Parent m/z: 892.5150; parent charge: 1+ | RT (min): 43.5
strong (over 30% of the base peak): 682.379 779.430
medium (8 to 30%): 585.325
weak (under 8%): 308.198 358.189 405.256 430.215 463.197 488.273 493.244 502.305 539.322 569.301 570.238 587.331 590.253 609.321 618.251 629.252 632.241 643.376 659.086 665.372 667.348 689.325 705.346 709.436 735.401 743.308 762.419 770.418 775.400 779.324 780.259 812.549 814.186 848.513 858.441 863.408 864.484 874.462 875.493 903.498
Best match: LPPPPTSAL
Confidence: 0.65
Not ruled out: LPPPPLTAS (prob. 0.25); IPPPEILN (prob. 0.05)
The evidence is split between these peptides.
Precursor neutral mass: 891.508 Da
Identified fragments, taking the likeliest candidate: y(7) = 682.379, y(8) = 779.430, y(6) = 585.325, precursor-NH3 = 875.493, y(5) = 488.273, b(4) = 405.256, b(3) = 308.198, b(5) = 502.305

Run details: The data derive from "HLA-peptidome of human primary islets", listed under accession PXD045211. Sampled organism(s): Homo sapiens. Recorded for this sample: material: pancreatic islets; clinical group: non-diabetic donor; treatment: none (untreated); extract: HLA class I-bound peptides (W6/32 immunoprecipitation). Take into account that no protease digestion was applied to these peptides. Tandem mass spectra were obtained on timsTOF SCP.